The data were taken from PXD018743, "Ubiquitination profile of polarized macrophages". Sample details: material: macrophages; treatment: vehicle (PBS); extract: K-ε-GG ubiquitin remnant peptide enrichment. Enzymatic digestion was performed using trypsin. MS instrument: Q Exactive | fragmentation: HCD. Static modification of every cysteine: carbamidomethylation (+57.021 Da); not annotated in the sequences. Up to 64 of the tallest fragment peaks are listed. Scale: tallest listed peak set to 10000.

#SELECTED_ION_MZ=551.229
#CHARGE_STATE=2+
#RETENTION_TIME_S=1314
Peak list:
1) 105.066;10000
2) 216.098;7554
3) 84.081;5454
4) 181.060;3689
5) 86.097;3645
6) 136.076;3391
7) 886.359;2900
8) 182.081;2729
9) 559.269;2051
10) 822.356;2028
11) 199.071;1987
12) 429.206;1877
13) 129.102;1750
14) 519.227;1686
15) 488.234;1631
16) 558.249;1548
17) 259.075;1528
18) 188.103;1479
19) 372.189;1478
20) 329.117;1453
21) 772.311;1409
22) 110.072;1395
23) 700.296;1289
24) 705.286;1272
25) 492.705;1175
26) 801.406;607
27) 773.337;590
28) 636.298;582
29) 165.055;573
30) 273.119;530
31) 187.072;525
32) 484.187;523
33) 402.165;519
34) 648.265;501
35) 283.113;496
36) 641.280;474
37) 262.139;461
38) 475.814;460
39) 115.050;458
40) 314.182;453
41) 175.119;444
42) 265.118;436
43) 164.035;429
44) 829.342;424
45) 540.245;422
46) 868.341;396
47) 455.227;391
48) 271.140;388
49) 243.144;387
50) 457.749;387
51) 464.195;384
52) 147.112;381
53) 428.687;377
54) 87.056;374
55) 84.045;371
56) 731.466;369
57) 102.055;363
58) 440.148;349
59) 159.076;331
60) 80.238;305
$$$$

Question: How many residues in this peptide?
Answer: It has 8 residues.

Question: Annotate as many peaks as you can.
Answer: 216.098 [b2], 136.076 [imm. Y], 886.359 [y6], 182.081 [y1], 199.071 [b2-NH3], 429.206 [internal GEK(+114.04)], 519.227 [precursor-CH4SO++], 558.249 [internal GEK(+114.04)E], 188.103 [a2], 329.117 [y2], 700.296 [y4], 773.337 [b6], 636.298 [y4-CH4SO], 273.119 [b3], 402.165 [b4], 648.265 [internal EK(+114.04)EM(+15.99)], 265.118 [y2-CH4SO], 829.342 [y5], 84.045 [imm. E-H2O], 102.055 [imm. E], 440.148 [y3-H2O]

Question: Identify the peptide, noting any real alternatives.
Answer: SQGEK(+114.04)EM(+15.99)Y
Estimated confidence: 99%
Other contenders: nothing close

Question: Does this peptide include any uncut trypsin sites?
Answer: Missed sites: 0.

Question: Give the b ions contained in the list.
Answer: b2, b3, b4 and b6.